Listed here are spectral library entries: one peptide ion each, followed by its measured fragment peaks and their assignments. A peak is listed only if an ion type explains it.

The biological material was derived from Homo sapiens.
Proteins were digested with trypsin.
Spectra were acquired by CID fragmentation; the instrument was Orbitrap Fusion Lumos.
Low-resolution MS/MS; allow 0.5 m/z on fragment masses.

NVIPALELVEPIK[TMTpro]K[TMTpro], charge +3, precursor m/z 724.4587
327.28 12 b3
451.37 16 y1
547.42 32 y4(2+)
611.86 15 y5(2+)
616.10 48 y11(3+)
653.72 21 y12(3+)
661.50 19 y6(2+)
708.98 6 y7-H2O(2+)
782.53 9 y8(2+)
850.38 7 b8
923.57 100 y11(2+)
949.55 9 b9
950.52 6 b9+i
1078.60 12 b10
Reliability: confident, 99%